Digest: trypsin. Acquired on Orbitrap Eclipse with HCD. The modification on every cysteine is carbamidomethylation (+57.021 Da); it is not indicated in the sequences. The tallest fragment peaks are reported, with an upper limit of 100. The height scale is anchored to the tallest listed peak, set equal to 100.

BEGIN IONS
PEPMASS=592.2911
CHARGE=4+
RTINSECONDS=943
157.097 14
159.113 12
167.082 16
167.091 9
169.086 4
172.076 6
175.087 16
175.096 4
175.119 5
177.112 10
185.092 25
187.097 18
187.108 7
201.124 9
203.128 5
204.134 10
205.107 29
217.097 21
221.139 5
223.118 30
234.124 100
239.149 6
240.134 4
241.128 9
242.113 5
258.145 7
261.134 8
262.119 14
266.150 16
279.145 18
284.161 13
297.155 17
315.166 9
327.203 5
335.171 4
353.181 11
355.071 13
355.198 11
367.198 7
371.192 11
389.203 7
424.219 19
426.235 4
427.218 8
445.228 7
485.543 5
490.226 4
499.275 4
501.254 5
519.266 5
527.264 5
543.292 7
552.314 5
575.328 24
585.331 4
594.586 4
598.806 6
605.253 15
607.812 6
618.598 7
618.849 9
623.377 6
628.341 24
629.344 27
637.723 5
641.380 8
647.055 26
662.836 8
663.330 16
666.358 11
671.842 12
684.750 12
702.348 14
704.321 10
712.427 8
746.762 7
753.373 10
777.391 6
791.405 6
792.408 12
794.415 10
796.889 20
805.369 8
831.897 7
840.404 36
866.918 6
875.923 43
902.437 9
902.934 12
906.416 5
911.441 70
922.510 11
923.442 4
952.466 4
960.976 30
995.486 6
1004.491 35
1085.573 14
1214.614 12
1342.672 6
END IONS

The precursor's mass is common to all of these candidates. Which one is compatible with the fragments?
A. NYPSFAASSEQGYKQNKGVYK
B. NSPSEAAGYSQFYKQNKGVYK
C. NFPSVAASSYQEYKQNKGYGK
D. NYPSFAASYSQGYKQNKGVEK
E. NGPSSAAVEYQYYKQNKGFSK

Selected: C, NFPSVAASSYQEYKQNKGYGK. Series b and y, matched ions: 0 for A, 0 for B, 22 for C, 0 for D and 2 for E.

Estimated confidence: confident, 99%
Annotated peaks: 204.134: y2 | 367.198: y3 | 424.219: y4 | 552.314: y5 | 666.358: y6 | 794.415: y7 | 922.510: y8 | 1085.573: y9 | 543.292: y9++ | 1214.614: y10 | 607.812: y10++ | 1342.672: y11 | 671.842: y11++ | 753.373: y12++ | 796.889: y13++ | 840.404: y14++ | 875.923: y15++ | 911.441: y16++ | 960.976: y17++ | 1004.491: y18++ | 702.348: y19+++ | 262.119: b2 | 187.108: y2-NH3 | 777.391: y7-NH3 | 389.203: y7-NH3++ | 598.806: y10-H2O++ | 662.836: y11-H2O++ | 663.330: y11-NH3++ | 831.897: y14-NH3++ | 866.918: y15-H2O++ | 902.437: y16-H2O++ | 902.934: y16-NH3++ | 952.466: y17-NH3++ | 995.486: y18-H2O++ | 527.264: b5-H2O | 234.124: a2 | 157.097: PS-CO internal | 167.082: PS-H2O internal | 185.092: PS internal | 240.134: SVA-H2O internal | 258.145: SVA internal | 266.150: PSV-H2O internal | 284.161: PSV internal | 355.198: PSVA internal | 426.235: PSVAA internal